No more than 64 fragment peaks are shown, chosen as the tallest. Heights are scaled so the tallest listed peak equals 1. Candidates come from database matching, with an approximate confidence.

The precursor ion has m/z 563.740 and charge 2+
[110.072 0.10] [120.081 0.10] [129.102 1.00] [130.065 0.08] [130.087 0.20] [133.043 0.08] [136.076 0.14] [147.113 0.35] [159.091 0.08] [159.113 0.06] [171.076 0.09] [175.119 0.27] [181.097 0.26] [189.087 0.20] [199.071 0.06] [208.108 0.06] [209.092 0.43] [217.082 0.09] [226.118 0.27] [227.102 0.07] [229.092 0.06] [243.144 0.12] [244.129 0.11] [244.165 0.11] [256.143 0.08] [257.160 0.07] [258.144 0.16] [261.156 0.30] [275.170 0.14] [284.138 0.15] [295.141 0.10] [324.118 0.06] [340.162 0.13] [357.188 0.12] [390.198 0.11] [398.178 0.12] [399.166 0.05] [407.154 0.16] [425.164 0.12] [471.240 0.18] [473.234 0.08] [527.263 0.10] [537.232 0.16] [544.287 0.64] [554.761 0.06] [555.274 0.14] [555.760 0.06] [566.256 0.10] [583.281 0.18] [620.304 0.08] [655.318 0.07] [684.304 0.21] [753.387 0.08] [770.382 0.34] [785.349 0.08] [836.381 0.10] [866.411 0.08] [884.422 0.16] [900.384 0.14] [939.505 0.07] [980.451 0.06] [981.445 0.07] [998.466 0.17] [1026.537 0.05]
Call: EPDTFM[Oxidation]DQK [99%]
PTMs: oxidation on M6
Chemical formula: C47H71N11O19S
Calculated monoisotopic mass: 1125.4648 Da
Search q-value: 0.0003
From protein: Cadherin-1 (Cdh1, P09803)
Position in protein: 514-522
Observed mass: 1125.465 Da
Stretches of unproven order: E1-P2
Identified fragments: immonium F 120.081; y(1)-H2O 129.102; y(1)-NH3 130.087; y(1) 147.113; b(2)-H2O 209.092; b(2) 227.102; y(2)-H2O 257.160; y(2)-NH3 258.144; y(2) 275.170; b(3)-H2O 324.118; y(3) 390.198; b(4)-H2O 425.164; y(4)-CH4SO 473.234; y(4) 537.232; y(5)-CH4SO 620.304; y(5) 684.304; y(6) 785.349; y(7)-CH4SO 836.381; y(7) 900.384
Probably co-isolated: KNNPEPWNK/2 at m/z 563.79, with b(2) 243.144; y(2) 261.156; b(3) 357.188; y(4) 544.287; b(5) 583.281; y(6) 770.382; b(7) 866.411; y(7) 884.422; b(8) 980.451; y(8) 998.466

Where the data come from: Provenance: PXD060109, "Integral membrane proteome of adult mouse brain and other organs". Origin (species): Mus musculus. Experimental condition: genotype: wild type; material: intestine; extract: integral membrane fraction (carbonate-extracted); time: adult. Digestion protease: trypsin.